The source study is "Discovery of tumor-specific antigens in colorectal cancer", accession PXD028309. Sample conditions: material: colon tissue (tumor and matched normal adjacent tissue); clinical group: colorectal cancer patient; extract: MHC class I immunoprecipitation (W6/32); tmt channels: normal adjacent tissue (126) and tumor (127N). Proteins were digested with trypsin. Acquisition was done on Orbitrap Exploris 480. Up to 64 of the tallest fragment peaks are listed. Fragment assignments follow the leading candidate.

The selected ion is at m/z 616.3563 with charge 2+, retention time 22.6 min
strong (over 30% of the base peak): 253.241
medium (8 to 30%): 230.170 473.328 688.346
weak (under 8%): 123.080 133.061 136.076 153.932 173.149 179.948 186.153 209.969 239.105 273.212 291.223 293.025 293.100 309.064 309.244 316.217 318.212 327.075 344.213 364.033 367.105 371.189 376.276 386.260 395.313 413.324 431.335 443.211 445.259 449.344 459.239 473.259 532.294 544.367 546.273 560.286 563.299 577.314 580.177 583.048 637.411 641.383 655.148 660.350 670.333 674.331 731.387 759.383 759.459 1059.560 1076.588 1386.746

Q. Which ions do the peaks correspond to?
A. intact tag at 230.170, y2 at 473.328, b4 at 688.346, b5 at 759.383, b1 at 344.213, b2 at 473.259, b3 at 560.286, a4 at 660.350, a2 at 445.259, a5 at 731.387, y1 at 376.276, y3 at 544.367, a1 at 316.217, b4-H2O at 670.333, a3 at 532.294, y5 at 759.459

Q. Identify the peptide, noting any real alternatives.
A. [TMT6plex]-NESQAPK[TMT6plex]
Certainty: very strong
Other candidates: nothing close